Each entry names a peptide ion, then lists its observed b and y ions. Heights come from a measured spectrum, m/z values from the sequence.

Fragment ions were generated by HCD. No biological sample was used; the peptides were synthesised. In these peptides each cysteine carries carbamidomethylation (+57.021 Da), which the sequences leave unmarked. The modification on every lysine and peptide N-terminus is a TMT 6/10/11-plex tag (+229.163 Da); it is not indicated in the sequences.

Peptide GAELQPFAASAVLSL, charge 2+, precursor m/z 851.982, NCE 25
219.134	6	y2
332.218	6	y3
487.271	8	b3
600.355	8	b4
728.414	100	b5
972.535	12	b7
1043.572	21	b8
1114.609	17	b9
1201.641	6	b10
1272.679	19	b11
1371.747	23	b12

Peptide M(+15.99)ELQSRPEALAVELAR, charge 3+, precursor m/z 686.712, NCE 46
175.119	100	y1
246.156	12	y2
359.240	35	y3
488.283	9	y4
506.248	9	b2
534.806	2	y10 2+
587.351	11	y5
608.813	1	b8 2+
619.332	4	b3
644.332	3	b9 2+
656.373	6	y12 2+
658.388	19	y6
700.874	2	b10 2+
720.402	3	y13 2+
736.392	3	b11 2+
747.391	13	b4
771.472	12	y7
776.944	5	y14 2+
841.465	4	y15 2+
842.509	23	y8
850.448	1	b13 2+
971.552	7	y9
1068.605	41	y10

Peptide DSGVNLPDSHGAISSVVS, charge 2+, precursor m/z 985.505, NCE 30
205.118	2	y2
345.197	9	b1
432.229	2	b2
489.251	3	b3
588.319	9	b4
626.312	15	b10 2+
654.823	54	b11 2+
690.341	100	b12 2+
702.362	19	b5
746.883	70	b13 2+
790.399	24	b14 2+
815.446	38	b6
833.915	25	b15 2+
856.452	4	y9
883.450	25	b16 2+
912.499	1	b7
932.984	39	b17 2+
943.484	4	y10
1027.526	19	b8
1114.558	9	b9
1155.564	8	y12
1251.617	5	b10
1308.638	2	b11
1379.675	1	b12
1382.691	1	y14

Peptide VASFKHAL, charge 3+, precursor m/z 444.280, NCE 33
132.102	3	y1
203.139	3	y2
329.239	2	b1
340.198	4	y3
400.276	2	b2
487.308	8	b3
496.321	100	b5 2+
564.850	12	b6 2+
634.376	2	b4

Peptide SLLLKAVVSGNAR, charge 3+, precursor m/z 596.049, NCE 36
175.119	48	y1
317.202	24	b1
430.286	38	b2
504.252	32	y5
507.360	83	b5 2+
542.878	100	b6 2+
543.370	61	b3
565.846	41	y9 2+
592.413	86	b7 2+
603.321	39	y6
622.388	33	y10 2+
641.947	61	b8 2+
656.454	18	b4
678.930	38	y11 2+
685.463	17	b9 2+
702.389	29	y7
735.472	31	y12 2+
770.995	50	b11 2+
773.426	43	y8
806.514	45	b12 2+

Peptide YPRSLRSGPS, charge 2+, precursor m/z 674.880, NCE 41
203.103	81	y2
260.124	17	y3
393.234	100	b1
478.767	33	y9 2+
501.806	24	b6 2+
503.257	10	y5
573.833	8	b8 2+
616.341	19	y6
622.359	29	b9 2+
646.387	12	b3
703.373	36	y7
846.503	11	b5
956.527	26	y9

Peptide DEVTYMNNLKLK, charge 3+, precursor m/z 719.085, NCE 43
345.197	72	b1
376.276	64	y1
423.812	6	y3 2+
474.240	100	b2
480.355	3	y4 2+
489.360	43	y2
573.308	48	b3
594.397	4	y6 2+
659.918	6	y7 2+
674.356	52	b4
837.419	34	b5
846.618	11	y3
968.460	11	b6
1082.503	7	b7
1196.546	5	b8
1309.630	4	b9

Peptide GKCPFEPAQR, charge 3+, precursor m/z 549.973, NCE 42
175.119	66	y1
236.137	1	y4 2+
287.192	6	b1
303.178	6	y2
322.728	10	b2 2+
374.215	4	y3
402.744	58	b3 2+
451.270	7	b4 2+
471.267	100	y4
524.804	40	b5 2+
589.326	70	b6 2+
600.310	7	y5
637.852	15	b7 2+
644.450	2	b2
673.371	8	b8 2+
681.364	2	y9 2+
737.400	6	b9 2+
804.480	2	b3
844.431	18	y7
1004.462	5	y8
1177.644	2	b6

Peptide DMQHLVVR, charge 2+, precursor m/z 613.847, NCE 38
175.119	100	y1
274.187	6	y2
345.197	24	b1
371.181	75	b4 2+
373.256	5	y3
427.723	38	b5 2+
476.238	9	b2
477.257	19	b6 2+
486.340	7	y4
526.792	5	b7 2+
604.296	38	b3
623.399	7	y5
741.355	24	b4
751.457	4	y6
854.439	14	b5
882.498	22	y7
953.508	8	b6
1052.576	6	b7

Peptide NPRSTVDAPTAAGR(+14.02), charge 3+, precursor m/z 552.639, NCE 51
189.135	43	y1
246.156	8	y2
299.187	11	b3 2+
317.193	13	y3
342.703	4	b4 2+
344.213	100	b1
388.230	14	y4
393.227	5	b5 2+
441.266	9	b2
442.761	5	b6 2+
489.278	22	y5
500.275	100	b7 2+
535.793	12	b8 2+
584.320	3	b9 2+
586.331	23	y6
657.368	45	y7
734.391	4	b13 2+
772.395	7	y8
871.463	11	y9
972.511	4	y10
999.542	16	b7
1059.543	5	y11
1070.579	3	b8

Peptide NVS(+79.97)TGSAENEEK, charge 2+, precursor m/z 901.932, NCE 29
344.213	100	b1
376.276	86	y1
443.282	95	b2
505.318	57	y2
634.361	19	y3
711.328	4	b4
748.404	49	y4
768.349	6	b5
855.381	6	b6
877.446	28	y5
948.484	32	y6
1035.516	20	y7
1055.461	9	b8
1092.537	45	y8
1193.585	67	y9
1360.583	12	y10
1427.589	9	b11

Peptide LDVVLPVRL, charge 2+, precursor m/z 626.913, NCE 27
343.254	31	b1
458.281	100	b2
484.324	19	y4
557.350	15	b3
561.366	81	b8 2+
597.408	15	y5
656.418	23	b4
696.477	19	y6
769.502	58	b5
795.545	65	y7
910.572	23	y8
965.623	8	b7